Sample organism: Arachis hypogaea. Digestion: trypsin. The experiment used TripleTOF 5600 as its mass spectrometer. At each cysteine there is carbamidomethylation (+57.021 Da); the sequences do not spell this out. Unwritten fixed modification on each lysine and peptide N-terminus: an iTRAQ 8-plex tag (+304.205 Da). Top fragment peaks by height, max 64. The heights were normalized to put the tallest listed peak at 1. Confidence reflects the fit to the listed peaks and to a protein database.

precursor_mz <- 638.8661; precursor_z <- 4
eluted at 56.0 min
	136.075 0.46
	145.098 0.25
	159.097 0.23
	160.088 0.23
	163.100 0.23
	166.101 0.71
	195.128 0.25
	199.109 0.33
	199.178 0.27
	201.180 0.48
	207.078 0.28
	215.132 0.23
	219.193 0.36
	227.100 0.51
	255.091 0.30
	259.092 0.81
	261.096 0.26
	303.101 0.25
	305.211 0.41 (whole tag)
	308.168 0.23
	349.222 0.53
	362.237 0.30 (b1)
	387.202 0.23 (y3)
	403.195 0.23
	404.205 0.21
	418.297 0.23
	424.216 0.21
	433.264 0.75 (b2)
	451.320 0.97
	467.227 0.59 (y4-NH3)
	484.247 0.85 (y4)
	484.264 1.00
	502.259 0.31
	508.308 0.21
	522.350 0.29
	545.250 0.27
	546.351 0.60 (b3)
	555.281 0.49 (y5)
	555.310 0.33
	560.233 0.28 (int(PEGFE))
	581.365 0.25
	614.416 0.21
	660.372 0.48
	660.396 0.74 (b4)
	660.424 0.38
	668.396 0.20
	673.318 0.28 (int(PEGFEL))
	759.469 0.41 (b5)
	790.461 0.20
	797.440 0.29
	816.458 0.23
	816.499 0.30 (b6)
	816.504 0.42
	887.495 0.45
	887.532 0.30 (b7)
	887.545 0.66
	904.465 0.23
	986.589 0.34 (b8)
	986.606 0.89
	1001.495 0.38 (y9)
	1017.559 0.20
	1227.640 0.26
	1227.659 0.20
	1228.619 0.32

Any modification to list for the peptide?
No.

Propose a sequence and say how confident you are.
GALNVGAVLILPEGFELAPPDR
Reliability: 0.99